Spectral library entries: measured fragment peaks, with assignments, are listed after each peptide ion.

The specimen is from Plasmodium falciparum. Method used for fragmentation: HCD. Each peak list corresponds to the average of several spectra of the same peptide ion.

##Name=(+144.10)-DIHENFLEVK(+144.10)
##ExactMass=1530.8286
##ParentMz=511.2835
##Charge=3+
"m/z","int","ion"
"110.072","19","immonium H"
"136.076","9",""
"145.109","27","whole tag"
"163.119","7",""
"175.119","6",""
"181.061","5",""
"183.149","5",""
"188.151","7",""
"226.083","5",""
"228.182","5",""
"241.646","20",""
"246.194","8",""
"251.151","9","IH internal"
"255.643","12","b(3)(2+)"
"260.137","22","b(1)"
"274.189","5","y(1)-NH3"
"289.211","7",""
"291.215","100","y(1)"
"301.200","6",""
"320.165","13","b(4)(2+)"
"348.237","5",""
"368.673","8","b(5)-NH3(2+)"
"373.221","16","b(2)"
"377.186","28","b(5)(2+)"
"378.247","16",""
"386.270","6",""
"388.273","6",""
"390.284","66","y(2)"
"402.247","7",""
"404.299","18",""
"428.209","11",""
"450.720","12","b(6)(2+)"
"468.810","8",""
"471.306","10",""
"473.292","5",""
"479.808","5",""
"482.285","15","a(3)"
"484.751","9",""
"491.335","7",""
"501.317","37","y(3)-H2O"
"513.316","7",""
"519.327","34","y(3)"
"553.348","9",""
"560.279","9",""
"562.783","6","b(8)-H2O(2+)"
"563.412","5",""
"565.358","9",""
"570.377","6",""
"577.309","5",""
"606.359","12",""
"616.345","6",""
"620.335","6",""
"632.411","24","y(4)"
"639.324","9","b(4)"
"643.403","12",""
"688.339","18",""
"702.328","6",""
"732.372","5",""
"753.366","8","b(5)"
"765.372","4",""
"773.549","7",""
"779.485","5","y(5)"
"801.421","5",""
"807.504","5",""
$$$$
Confidence: near certain

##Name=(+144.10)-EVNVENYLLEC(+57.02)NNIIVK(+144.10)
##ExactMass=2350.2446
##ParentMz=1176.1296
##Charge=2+
"m/z","int","ion"
"110.072","38",""
"129.102","12",""
"136.076","23","immonium Y"
"145.108","34","whole tag"
"175.119","16",""
"183.149","8",""
"201.124","5",""
"212.103","17",""
"233.129","5",""
"246.157","21","a(1)"
"259.153","7",""
"274.153","43","b(1)"
"283.141","16",""
"291.216","100","y(1)"
"301.200","6",""
"345.227","10","a(2)"
"361.185","13",""
"373.222","29","b(2)"
"388.268","13",""
"390.284","60","y(2)"
"414.235","19",""
"417.307","6",""
"459.269","12","a(3)"
"467.190","11",""
"488.269","18",""
"503.368","41","y(3)"
"545.275","6",""
"558.340","25","a(4)"
"586.334","60","b(4)"
"616.455","11","y(4)"
"702.442","27",""
"715.377","34","b(5)"
"727.307","6",""
"740.927","12",""
"829.419","41","b(6)"
"904.988","22",""
"905.490","39",""
"921.521","6",""
"964.486","6","a(7)"
"992.483","40","b(7)"
"1004.565","11","y(7)"
"1105.565","17","b(8)"
"1133.613","11","y(8)"
"1218.651","9","b(9)"
"1246.694","11","y(9)"
"1272.757","8",""
"1343.790","16",""
"1360.794","7",""
$$$$
Confidence: near certain

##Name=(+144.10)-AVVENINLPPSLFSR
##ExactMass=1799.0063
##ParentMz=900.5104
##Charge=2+
"m/z","int","ion"
"110.071","14",""
"129.102","10",""
"136.075","13",""
"145.109","29","whole tag"
"157.097","7",""
"167.081","7",""
"175.107","28",""
"183.112","7",""
"183.149","7",""
"188.151","21","a(1)"
"216.146","42","b(1)"
"227.102","7",""
"252.109","7",""
"270.181","7",""
"272.160","34",""
"287.219","9","a(2)"
"291.215","34",""
"315.215","33","b(2)"
"333.167","8",""
"386.288","20","a(3)"
"388.231","14",""
"388.267","8",""
"404.299","7",""
"405.258","26",""
"409.219","8","y(3)"
"414.283","27","b(3)"
"417.222","16",""
"488.296","15",""
"516.290","42",""
"518.342","32",""
"531.813","7",""
"536.282","10",""
"543.326","55","b(4)"
"545.810","26",""
"563.261","7",""
"576.289","10",""
"588.833","9",""
"601.380","9",""
"602.831","100",""
"627.370","8",""
"629.375","53","a(5)"
"631.427","24",""
"638.366","11",""
"647.348","7",""
"652.366","57",""
"657.369","65","b(5)"
"675.358","13",""
"706.388","13","y(6)"
"708.908","15",""
"743.407","9","y(13)(2+)"
"744.507","8",""
"770.453","20","b(6)"
"786.414","20","y(7)-NH3"
"788.441","8",""
"803.440","89","y(7)"
"840.471","15",""
"857.587","23",""
"883.573","9",""
"884.495","18","b(7)"
"893.521","14",""
"916.525","13","y(8)"
"953.554","20",""
"997.579","9","b(8)"
"1030.567","17","y(9)"
$$$$
Confidence: near certain

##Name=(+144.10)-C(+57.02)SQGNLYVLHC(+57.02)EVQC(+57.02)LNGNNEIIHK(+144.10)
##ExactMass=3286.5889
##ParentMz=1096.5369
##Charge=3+
"m/z","int","ion"
"110.069","48","immonium H"
"127.084","9",""
"129.099","6",""
"136.073","31","immonium Y"
"145.105","33","whole tag"
"145.110","8",""
"158.053","11",""
"163.115","6",""
"172.068","5","GN internal"
"175.115","12",""
"183.145","4",""
"184.068","10",""
"198.083","5","SQ-H2O internal"
"200.135","8","NL-CO internal"
"201.119","5",""
"202.078","7",""
"212.062","13",""
"212.098","9",""
"216.093","8","SQ internal"
"226.077","4","NE-H2O internal"
"226.113","6",""
"228.129","11","NL internal"
"228.177","16",""
"229.088","23","NN internal"
"230.072","7",""
"243.103","4",""
"244.087","4","NE internal"
"246.188","4",""
"251.145","6","LH internal"
"271.134","5",""
"277.139","5","a(1)"
"283.134","4",""
"291.209","100","y(1)"
"292.172","7",""
"301.193","6",""
"305.135","6","b(1)"
"309.077","5",""
"316.203","4",""
"326.104","5",""
"343.129","4",""
"348.230","5",""
"378.240","6",""
"388.260","9",""
"392.255","5",""
"402.240","5",""
"404.292","11",""
"405.250","12",""
"414.276","5",""
"420.250","5",""
"428.266","26","y(2)"
"520.224","5","b(3)"
"537.234","5",""
"541.349","9","y(3)"
"569.296","5",""
"584.273","11",""
"654.431","4","y(4)"
"691.284","14","b(5)"
"776.373","4","a(6)"
"803.356","4","b(12)(2+)"
"804.366","18","b(6)"
"812.386","5",""
"967.430","14","b(7)"
"1066.500","9","b(8)"
"1179.582","5","b(9)"
$$$$
Confidence: near certain

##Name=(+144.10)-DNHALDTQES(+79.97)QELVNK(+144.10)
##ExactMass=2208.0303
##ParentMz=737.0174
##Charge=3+
"m/z","int","ion"
"230.114","6","TQ internal"
"256.125","13","b(3)(2+)"
"291.215","55","y(1)"
"291.642","24","b(4)(2+)"
"327.129","12",""
"348.183","8","b(5)(2+)"
"388.230","13","y(2)-NH3"
"405.258","100","y(2)"
"405.697","42","b(6)(2+)"
"438.163","11",""
"447.215","19","b(7)-H2O(2+)"
"456.221","9","b(7)(2+)"
"464.734","11",""
"483.246","15","a(3)"
"504.327","79","y(3)"
"506.255","5",""
"511.240","40","b(3)"
"520.250","19","b(8)(2+)"
"554.280","7","a(4)"
"582.276","41","b(4)"
"584.771","18","b(9)(2+)"
"617.411","56","y(4)"
"619.285","16","b(10)-H3PO4(2+)"
"627.798","16",""
"669.314","8",""
"683.311","21","b(11)-H3PO4(2+)"
"687.846","11",""
"688.351","21",""
"692.683","5",""
"695.359","22","b(5)"
"698.684","32",""
"704.041","10",""
"739.322","14",""
"746.454","28","y(5)"
"747.832","35","b(12)-H3PO4(2+)"
"804.374","12","b(13)-H3PO4(2+)"
"810.387","35","b(6)"
"857.487","8","y(6)-NH3"
"893.429","14","b(7)-H2O"
"911.436","8","b(7)"
"943.531","10","y(7)-H3PO4"
"1021.491","4","b(8)-H2O"
"1039.491","12","b(8)"
"1072.579","16","y(8)-H3PO4"
$$$$
Confidence: near certain